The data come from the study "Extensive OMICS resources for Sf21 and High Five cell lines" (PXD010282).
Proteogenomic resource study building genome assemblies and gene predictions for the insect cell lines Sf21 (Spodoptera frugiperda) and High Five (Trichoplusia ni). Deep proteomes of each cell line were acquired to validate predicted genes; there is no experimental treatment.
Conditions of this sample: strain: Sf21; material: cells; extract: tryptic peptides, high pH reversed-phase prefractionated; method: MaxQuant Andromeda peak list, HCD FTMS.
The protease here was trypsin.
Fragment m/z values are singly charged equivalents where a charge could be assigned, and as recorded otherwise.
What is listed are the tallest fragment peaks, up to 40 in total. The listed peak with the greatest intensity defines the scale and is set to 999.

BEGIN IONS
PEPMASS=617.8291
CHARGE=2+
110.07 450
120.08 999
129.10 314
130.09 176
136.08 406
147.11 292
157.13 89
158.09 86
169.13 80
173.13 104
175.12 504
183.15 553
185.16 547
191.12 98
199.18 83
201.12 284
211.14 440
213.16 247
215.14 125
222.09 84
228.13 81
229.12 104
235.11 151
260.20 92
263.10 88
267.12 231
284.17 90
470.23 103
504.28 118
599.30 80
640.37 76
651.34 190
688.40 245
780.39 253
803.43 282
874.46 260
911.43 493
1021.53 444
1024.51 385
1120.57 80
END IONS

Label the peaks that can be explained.
y1 at 175.12, y5 at 651.34, y6 at 780.39, y7 at 911.43, y8 at 1024.51, b2 at 211.14, y1-NH3 at 158.09, a2 at 183.15, Imm-Y at 136.08

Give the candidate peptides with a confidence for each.
LPLMEYLAER
Certainty: 99%
Other possibilities: n/a

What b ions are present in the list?
b2.